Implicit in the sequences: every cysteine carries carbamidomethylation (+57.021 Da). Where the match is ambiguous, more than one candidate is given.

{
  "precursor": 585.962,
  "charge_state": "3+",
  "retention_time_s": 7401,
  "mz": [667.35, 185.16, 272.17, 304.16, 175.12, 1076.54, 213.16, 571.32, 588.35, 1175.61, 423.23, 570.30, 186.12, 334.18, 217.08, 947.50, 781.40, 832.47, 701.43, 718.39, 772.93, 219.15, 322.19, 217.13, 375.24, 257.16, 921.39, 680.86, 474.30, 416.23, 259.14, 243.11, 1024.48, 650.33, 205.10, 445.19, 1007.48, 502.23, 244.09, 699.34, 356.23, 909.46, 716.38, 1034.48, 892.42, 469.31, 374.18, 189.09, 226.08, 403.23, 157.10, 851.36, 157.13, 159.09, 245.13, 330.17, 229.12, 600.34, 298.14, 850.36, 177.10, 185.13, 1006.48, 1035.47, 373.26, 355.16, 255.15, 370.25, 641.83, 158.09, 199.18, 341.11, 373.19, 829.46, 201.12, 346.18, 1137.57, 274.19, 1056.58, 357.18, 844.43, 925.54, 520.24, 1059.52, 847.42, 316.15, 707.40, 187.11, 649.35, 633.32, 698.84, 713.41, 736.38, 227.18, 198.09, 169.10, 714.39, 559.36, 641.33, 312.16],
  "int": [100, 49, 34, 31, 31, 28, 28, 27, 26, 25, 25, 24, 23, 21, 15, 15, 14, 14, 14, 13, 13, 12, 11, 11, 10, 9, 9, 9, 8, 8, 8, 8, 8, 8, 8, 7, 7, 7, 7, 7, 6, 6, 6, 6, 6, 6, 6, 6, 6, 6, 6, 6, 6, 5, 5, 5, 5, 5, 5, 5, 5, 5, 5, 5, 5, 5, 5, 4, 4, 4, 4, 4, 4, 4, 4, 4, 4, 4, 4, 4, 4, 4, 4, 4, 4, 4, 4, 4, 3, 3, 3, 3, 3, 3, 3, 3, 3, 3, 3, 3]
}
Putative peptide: VGFVSELDQNPFTFR
Match probability: 0.99
Lower-ranked matches: none
Chemical formula: C81H118N20O24
Theoretical neutral mass: 1754.8628 Da
Matched intensity: 36%
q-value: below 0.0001
Taxon: Ruegeria pomeroyi
What each peak is: 157.10 = b2; 158.09 = y1-NH3; 175.12 = y1; 298.14 = internal-VSE-H2O; 304.16 = b3; 312.16 = internal-SEL-H2O; 316.15 = internal-VSE; 322.19 = y2; 330.17 = internal-SEL; 334.18 = y5^2; 346.18 = internal-PFT; 357.18 = internal-LDQ; 375.24 = a4; 403.23 = b4; 423.23 = y3; 445.19 = internal-SELD; 570.30 = y4; 649.35 = y5-H2O; 650.33 = y5-NH3; 667.35 = y5; 714.39 = b7-H2O; 781.40 = y6; 847.42 = b8; 892.42 = y7-NH3; 909.46 = y7; 1024.48 = y8; 1137.57 = y9
Probable second peptide in the scan: VLLAGKVEDMINTVVR [z=3] - 213.16 = b2; 274.19 = y2; 373.26 = y3; 474.30 = y4; 588.35 = y5; 701.43 = y6; 832.47 = y7; 947.50 = y8; 1076.54 = y9; 1175.61 = y10

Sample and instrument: Species listed for the study: Alteromonas macleodii and Ruegeria pomeroyi DSS-3. Recorded for this sample: strain: DSS-3; material: cells; medium: acetate. The enzyme used for digestion was trypsin. Instrument of acquisition: Orbitrap Fusion.